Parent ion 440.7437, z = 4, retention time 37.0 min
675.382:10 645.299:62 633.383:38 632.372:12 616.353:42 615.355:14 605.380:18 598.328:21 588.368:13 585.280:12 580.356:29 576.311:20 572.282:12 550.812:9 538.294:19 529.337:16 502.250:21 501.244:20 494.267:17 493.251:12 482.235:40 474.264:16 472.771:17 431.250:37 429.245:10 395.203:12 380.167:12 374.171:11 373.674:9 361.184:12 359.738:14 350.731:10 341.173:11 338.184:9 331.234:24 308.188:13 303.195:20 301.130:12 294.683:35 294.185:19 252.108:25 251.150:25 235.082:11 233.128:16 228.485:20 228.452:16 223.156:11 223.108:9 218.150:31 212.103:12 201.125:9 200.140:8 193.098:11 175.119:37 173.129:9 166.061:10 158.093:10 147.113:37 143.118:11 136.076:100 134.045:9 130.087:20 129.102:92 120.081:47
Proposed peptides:
- NHQLYKPYTNGIIAK (fairly high, 90%)
Modified residues: none
Elemental formula: C81H126N22O22
Calculated mass: 1758.9417 Da
Intensity explained: 28%
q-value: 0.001
Organism: Homo sapiens
Assignments: 129.102 y1-H2O; 130.087 y1-NH3; 136.076 imm(Y); 147.113 y1; 200.140 y2-H2O; 201.125 y2-NH3; 218.150 y2; 235.082 b2-NH3; 252.108 b2; 331.234 y3; 380.167 b3; 493.251 b4

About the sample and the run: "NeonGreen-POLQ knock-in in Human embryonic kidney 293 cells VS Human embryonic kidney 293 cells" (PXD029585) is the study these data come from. Organism(s): Homo sapiens. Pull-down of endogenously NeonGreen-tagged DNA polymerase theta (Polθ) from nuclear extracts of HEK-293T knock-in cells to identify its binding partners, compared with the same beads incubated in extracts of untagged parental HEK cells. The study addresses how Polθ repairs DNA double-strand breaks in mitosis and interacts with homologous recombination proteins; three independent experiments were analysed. Sample conditions: strain: HEK-293T; material: nuclear extract; extract: mNeonGreen-Trap immunoprecipitation. Protease: trypsin. The spectra come from Orbitrap Exploris 480, and fragmentation was by HCD.